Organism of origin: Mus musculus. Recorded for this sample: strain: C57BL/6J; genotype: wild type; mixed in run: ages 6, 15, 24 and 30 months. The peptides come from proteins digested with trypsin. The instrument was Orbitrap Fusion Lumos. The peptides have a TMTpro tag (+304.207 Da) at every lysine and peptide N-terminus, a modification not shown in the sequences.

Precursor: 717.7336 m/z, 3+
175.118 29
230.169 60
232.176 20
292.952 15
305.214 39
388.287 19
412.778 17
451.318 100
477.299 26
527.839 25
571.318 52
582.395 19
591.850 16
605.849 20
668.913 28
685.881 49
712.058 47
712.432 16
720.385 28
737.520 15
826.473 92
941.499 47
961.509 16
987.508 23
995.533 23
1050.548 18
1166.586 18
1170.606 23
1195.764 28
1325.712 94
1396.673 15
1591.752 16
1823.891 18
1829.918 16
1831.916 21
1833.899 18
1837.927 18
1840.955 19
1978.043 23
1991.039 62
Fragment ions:
  451.318 y1 +K
  712.432 y3 +NF
  826.473 y4 +N
  941.499 y5 +N[Deamidated]
  737.520 b1 +K
  412.778 b2 2+ +S
  477.299 b3 2+ +E
  605.849 b5 2+ +QE
  1325.712 b6 +N[Deamidated]
  720.385 b7 2+ +N
  1396.673 y9-H2O
  712.058 prec-NH3 3+
  305.214 tag ion
Suggested sequence: KSEQEN[Deamidated]NNFK (prob. 98%)
Calculated monoisotopic mass: 2150.1789 Da; Mass error: +0.0 ppm; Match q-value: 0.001; Taxon: Mus musculus; Stretches of unproven order: Q4-E5, N8-F9